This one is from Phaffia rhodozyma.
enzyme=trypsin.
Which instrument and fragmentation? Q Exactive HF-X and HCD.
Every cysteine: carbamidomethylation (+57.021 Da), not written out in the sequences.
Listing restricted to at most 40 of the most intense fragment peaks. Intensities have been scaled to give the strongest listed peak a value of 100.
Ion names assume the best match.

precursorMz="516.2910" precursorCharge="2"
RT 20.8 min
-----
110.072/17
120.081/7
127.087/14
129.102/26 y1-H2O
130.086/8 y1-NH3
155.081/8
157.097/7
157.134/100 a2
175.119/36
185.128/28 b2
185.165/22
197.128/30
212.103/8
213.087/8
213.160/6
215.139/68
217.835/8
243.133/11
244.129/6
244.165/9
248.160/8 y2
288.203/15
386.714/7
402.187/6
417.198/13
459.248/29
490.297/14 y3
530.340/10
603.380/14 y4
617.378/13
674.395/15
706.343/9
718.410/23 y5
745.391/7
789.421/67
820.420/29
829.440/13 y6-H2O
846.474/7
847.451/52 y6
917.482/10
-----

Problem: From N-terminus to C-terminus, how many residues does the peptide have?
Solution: A total of 8 residues.

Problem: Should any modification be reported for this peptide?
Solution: Yes. To report: a diglycine remnant of ubiquitin on K6.

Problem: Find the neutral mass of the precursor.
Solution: Neutral mass: 1030.567 Da; formula: (m/z − 1.00728) × 2.

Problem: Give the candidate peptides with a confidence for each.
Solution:
- AIEDLK[GG]TK [almost certain]

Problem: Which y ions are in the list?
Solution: y2, y3, y4, y5 and y6.

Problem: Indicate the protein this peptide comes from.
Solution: Nuclear segregation protein Bfr1 (A0A0F7SQN1), residues 437 to 444.